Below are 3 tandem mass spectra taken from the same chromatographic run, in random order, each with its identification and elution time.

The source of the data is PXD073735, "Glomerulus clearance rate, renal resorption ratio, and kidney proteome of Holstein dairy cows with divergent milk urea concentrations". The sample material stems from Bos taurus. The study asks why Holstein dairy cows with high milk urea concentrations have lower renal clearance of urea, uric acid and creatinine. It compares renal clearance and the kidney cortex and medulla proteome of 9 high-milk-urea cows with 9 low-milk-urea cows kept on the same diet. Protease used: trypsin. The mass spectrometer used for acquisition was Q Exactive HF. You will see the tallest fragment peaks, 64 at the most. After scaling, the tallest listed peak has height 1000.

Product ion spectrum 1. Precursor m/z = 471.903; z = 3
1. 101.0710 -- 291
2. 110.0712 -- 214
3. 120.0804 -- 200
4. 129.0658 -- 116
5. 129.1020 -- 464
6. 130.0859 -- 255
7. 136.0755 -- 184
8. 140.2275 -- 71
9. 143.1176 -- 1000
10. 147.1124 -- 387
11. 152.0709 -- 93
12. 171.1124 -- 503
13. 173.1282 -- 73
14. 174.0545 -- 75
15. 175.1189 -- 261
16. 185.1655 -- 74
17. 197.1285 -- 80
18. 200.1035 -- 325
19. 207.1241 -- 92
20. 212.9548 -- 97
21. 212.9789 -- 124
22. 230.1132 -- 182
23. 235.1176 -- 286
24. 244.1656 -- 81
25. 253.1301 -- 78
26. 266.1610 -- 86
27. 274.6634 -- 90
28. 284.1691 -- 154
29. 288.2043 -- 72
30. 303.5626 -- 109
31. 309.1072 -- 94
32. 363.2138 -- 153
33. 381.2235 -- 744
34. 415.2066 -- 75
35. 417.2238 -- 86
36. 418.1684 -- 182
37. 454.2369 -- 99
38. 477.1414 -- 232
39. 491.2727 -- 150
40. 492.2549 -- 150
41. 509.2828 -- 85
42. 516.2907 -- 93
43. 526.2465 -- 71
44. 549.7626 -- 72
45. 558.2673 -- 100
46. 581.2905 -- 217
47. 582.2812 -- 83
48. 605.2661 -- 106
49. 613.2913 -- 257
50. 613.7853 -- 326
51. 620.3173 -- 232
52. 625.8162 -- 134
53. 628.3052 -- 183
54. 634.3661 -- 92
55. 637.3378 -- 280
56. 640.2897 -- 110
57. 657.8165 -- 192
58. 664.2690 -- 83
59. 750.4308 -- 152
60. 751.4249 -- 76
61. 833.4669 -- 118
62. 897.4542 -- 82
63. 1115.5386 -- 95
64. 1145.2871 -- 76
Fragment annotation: y_1 +K 147.1124, y_2 +H 284.1691, y_3 +P 381.2235, y_4 +Q 509.2828, y_5 +Q 637.3378, y_6 +I 750.4308, y_7 +M[Oxidation] 897.4542, y_8 +W[Dioxidation] 1115.5386, y_8 2+ 558.2673, y_10 2+ +AQ 657.8165, b_2 +VA 171.1124, b_5 +QW[Dioxidation]M[Oxidation] 664.2690, y_1-H2O 129.1020, y_1-NH3 130.0859, y_2-H2O 266.1610, y_3-H2O 363.2138, y_4-H2O 491.2727, y_4-NH3 492.2549, y_5-NH3 620.3173, y_8-NH3 2+ 549.7626, y_9-NH3 2+ 613.7853, y_10-CH4SO 2+ 625.8162, a_2 143.1176, AQ internal 200.1035, PH-CO internal 207.1241, PH internal 235.1176, AQW[Dioxidation] internal 418.1684, immonium Q 101.0710, immonium H 110.0712
Leading candidate: VAQW[Dioxidation]M[Oxidation]IQQPHK - 90%
Recorded at 27.3 min

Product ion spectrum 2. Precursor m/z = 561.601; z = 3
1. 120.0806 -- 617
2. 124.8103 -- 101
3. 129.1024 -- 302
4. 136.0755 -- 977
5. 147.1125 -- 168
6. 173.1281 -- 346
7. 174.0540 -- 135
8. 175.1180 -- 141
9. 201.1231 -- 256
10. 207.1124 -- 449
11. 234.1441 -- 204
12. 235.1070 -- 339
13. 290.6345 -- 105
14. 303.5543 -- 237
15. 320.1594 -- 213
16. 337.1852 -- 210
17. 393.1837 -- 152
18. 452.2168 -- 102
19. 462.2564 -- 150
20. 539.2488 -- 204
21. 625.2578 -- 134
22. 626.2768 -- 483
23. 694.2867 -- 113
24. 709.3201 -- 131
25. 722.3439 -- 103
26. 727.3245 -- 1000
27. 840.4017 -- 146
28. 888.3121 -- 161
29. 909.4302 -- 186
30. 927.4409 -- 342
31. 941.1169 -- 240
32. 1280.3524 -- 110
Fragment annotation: y_1 +K 147.1125, y_2 +W[Trp->Kynurenin] 337.1852, y_3 +D 452.2168, y_4 +S 539.2488, y_5 +S 626.2768, y_6 +T 727.3245, y_7 +L 840.4017, y_8 +S 927.4409, b_2 +YA 235.1070, y_1-H2O 129.1024, y_2-NH3 320.1594, y_6-H2O 709.3201, y_8-H2O 909.4302, b_6-H2O 625.2578, a_2 207.1124, LS-CO internal 173.1281, LS internal 201.1231, immonium Y 136.0755
Leading candidate: YAASSYLSLTSSDW[Trp->Kynurenin]K - 90%
Recorded at 60.0 min

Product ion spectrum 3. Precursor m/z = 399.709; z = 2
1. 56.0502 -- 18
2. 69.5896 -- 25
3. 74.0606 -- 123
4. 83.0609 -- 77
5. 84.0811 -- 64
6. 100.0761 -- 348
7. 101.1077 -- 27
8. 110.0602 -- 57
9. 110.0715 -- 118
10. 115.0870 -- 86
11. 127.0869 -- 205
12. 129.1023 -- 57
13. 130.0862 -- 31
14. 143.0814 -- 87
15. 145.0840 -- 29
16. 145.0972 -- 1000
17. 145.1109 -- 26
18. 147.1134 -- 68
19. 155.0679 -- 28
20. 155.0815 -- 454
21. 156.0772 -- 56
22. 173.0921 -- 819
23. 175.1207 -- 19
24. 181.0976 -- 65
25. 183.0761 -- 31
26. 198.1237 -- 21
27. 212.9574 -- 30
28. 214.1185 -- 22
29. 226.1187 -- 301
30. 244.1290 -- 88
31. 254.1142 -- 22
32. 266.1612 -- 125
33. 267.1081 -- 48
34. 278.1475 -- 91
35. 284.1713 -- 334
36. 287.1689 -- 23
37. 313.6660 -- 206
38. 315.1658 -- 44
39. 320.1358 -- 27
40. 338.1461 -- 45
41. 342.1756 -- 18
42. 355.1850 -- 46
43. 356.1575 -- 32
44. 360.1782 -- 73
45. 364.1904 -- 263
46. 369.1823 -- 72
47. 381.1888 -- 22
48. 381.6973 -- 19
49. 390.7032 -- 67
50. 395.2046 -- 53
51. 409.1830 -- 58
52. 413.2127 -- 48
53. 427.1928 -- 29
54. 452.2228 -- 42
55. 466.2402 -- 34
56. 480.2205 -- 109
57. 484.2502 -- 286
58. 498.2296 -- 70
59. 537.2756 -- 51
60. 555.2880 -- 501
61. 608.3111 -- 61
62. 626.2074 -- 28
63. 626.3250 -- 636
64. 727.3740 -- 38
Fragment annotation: y_1 +K 147.1134, y_2 +H 284.1713, y_3 +E 413.2127, y_4 +A 484.2502, y_5 +A 555.2880, y_5 2+ 278.1475, y_6 +A 626.3250, y_6 2+ 313.6660, y_7 +T 727.3740, y_7 2+ 364.1904, b_2 +AT 173.0921, b_3 +A 244.1290, b_4 +A 315.1658, y_1-H2O 129.1023, y_1-NH3 130.0862, y_2-H2O 266.1612, y_3-H2O 395.2046, y_4-H2O 466.2402, y_5-H2O 537.2756, y_6-H2O 608.3111, y_7-H2O 2+ 355.1850, b_2-H2O 155.0815, b_3-H2O 226.1187, a_2 145.0972, a_4 287.1689, prec-H2O 2+ 390.7032, AA-CO internal 115.0870, AA internal 143.0814, AAA internal 214.1185, EH internal 267.1081, AEH-H2O internal 320.1358, AEH internal 338.1461, AAEH internal 409.1830, immonium T 74.0606, immonium K-NH3 84.0811, immonium K 101.1077, immonium H 110.0715
Leading candidate: ATAAAEHK - 99%
Recorded at 7.6 min